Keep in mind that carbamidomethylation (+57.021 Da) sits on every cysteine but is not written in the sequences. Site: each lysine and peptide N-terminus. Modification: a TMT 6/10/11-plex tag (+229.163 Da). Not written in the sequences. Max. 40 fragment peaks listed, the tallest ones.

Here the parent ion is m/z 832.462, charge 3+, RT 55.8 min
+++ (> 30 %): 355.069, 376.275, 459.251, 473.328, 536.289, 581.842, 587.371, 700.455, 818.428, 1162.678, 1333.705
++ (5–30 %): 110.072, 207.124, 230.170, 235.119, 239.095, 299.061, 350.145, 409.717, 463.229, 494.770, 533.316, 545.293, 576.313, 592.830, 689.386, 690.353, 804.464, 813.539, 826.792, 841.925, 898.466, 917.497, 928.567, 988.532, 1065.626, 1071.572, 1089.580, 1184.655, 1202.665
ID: MSLQEVATLMPHDLINPK - 99%
Modifications: only the fixed ones
Bonds covered: 14 of 17
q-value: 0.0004
Measured neutral mass: 2494.364 Da
Order not fixed by the main ion series: M1-Q4
Assignments: y2 (473.328), y8 2+ (581.842), y3 (587.371), y8 (1162.678), y1 (376.275), b10 (1333.705), b5 (818.428), y4 (700.455), int PH (235.119), int PHD (350.145), b13 2+ (841.925), intact tag (230.170), y6 (928.567), b8 (1089.580), y5 (813.539), b8-H2O (1071.572), b9 (1202.665), b14 2+ (898.466), b7 (988.532), y7 2+ (533.316), b9-H2O (1184.655), b6 (917.497), int PHDL (463.229), int PHDLI (576.313), b4 (689.386), int PHDLIN (690.353), int PH-CO (207.124), H immonium (110.072), parent-NH3 3+ (826.792), y7 (1065.626)

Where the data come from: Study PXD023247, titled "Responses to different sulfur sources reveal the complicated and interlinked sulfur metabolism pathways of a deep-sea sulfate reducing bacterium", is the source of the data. Species: Oceanidesulfovibrio marinus. Recorded for this sample: run type: fraction series; strain: CS1; material: cells. Enzyme: trypsin. MS instrument: Q Exactive Plus | fragmentation: HCD.